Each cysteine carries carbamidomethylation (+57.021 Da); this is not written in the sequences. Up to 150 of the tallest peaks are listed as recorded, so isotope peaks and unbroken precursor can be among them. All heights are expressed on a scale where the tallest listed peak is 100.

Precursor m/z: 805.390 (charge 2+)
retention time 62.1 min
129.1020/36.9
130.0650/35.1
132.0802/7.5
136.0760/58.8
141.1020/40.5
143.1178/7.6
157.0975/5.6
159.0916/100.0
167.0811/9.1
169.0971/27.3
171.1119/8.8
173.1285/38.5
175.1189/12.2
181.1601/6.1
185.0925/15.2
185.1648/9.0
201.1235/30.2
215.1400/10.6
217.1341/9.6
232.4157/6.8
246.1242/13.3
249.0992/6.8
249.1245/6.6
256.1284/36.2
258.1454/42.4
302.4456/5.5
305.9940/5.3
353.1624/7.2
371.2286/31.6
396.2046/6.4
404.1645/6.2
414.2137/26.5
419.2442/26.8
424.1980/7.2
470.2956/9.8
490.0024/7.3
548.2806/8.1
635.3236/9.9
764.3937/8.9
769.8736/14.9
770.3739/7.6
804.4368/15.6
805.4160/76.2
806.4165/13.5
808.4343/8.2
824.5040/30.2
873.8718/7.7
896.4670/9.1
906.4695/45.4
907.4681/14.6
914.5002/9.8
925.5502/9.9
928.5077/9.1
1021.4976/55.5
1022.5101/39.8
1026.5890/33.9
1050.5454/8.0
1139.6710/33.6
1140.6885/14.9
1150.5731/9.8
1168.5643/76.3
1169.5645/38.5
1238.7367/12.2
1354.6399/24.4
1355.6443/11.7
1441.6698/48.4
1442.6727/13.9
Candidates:
  APSWFDTGLSEMRL (prob. 99%)
Cleavages seen: 9 of 13 | Specificity: one end was not made by the enzyme | Residues whose order the peaks leave open: T7-L9, M12-L14
Explained peaks:
ion	m/z
y3	419.2442
y4	548.2806
y5	635.3236
y8	906.4695
y9	1021.4976
y10	1168.5643
y11	1354.6399
y12	1441.6698
y13++	769.8736
b2	169.0971
b3	256.1284
b4-H2O	424.1980
a2	141.1020
GL-CO internal	143.1178
PS-CO internal	157.0975
PS-H2O internal	167.0811
GL internal	171.1119
LS-CO internal	173.1285
PS internal	185.0925
LS internal	201.1235
GLS internal	258.1454
imm W	159.0916
y13++ isotope	770.3739
y8 isotope	907.4681
y9 isotope	1022.5101
y10 isotope	1169.5645
y11 isotope	1355.6443
y12 isotope	1442.6727

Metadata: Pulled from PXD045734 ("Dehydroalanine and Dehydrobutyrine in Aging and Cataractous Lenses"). The biological material was derived from Homo sapiens. Lens regions homogenized and split into water-soluble, urea-soluble and urea-insoluble fractions; reduced, alkylated, trypsin-digested, STAGE-tip cleaned; nanoLC C18 90-min gradient, Q Exactive Plus, data-dependent HCD MS/MS. Enzymatic digestion was performed using trypsin. Acquired with HCD fragmentation.